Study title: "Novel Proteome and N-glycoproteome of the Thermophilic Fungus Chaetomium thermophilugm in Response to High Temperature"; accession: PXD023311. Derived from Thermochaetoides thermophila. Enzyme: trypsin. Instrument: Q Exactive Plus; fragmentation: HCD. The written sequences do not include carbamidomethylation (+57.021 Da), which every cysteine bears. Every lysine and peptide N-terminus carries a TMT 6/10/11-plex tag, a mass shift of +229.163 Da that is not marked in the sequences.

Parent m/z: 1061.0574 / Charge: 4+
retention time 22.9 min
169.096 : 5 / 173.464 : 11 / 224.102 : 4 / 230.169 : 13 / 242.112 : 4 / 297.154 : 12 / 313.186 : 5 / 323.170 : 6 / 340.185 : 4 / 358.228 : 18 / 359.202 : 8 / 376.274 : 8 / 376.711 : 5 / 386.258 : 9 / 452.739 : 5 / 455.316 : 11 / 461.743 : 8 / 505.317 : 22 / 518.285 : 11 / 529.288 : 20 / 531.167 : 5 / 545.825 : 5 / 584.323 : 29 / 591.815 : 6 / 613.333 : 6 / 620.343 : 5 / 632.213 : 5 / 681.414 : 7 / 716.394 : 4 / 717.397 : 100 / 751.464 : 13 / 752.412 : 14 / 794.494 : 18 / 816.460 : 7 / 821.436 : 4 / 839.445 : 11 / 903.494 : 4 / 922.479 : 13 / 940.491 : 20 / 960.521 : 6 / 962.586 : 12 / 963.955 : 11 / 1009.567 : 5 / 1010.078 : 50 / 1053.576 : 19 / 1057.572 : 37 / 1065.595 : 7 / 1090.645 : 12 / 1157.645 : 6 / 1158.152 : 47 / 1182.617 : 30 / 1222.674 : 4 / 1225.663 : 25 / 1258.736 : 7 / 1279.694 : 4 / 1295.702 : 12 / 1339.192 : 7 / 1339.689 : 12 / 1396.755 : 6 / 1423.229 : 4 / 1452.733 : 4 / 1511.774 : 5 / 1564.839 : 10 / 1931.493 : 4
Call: QPEPASTIELTDGDNEPAQPKPELPAPGSVPDEK
Confidence: almost certain, 99%
Other contenders: -
Formula: C177[13C]12H301N42[15N]3O64
Calculated monoisotopic mass: 4240.1996 Da
Error: +0.2 ppm
Matched intensity: 83%
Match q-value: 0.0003
Source protein: Uncharacterized protein (CTHT_0069290, G0SHA3)
Location: 216-249
Species: Chaetomium thermophilum
Precursor neutral mass: 4240.200 Da
Order not fixed by the main ion series: P2-E3, P4-A5, G13-D14, P17-Q19, P20-K21, P22-L24, P25-A26
Identified fragments: 376.274 y1, 505.317 y2, 620.343 y3, 717.397 y4, 359.202 y4²⁺, 816.460 y5, 903.494 y6, 960.521 y7, 1057.572 y8, 529.288 y8²⁺, 1225.663 y10, 613.333 y10²⁺, 1564.839 y13, 1010.078 y15²⁺, 1158.152 y18²⁺, 1222.674 y19²⁺, 1279.694 y20²⁺, 1423.229 y23²⁺, 358.228 b1, 584.323 b3, 752.412 b5, 839.445 b6, 940.491 b7, 1053.576 b8, 1182.617 b9, 1295.702 b10, 1396.755 b11, 1511.774 b12, 1339.192 b21²⁺, 1065.595 y16-NH3²⁺, 821.436 b6-H2O, 922.479 b7-H2O, 169.096 int(PA), 224.102 int(PGS-H2O), 242.112 int(PGS), 297.154 int(PAQ), 323.170 int(PAPG), 340.185 int(PEL), 455.316 int(PK), 681.414 int(PKPE), 751.464 int(PAQPK), 794.494 int(PKPEL), 230.169 cleaved tag, 1339.689 b21²⁺ isotope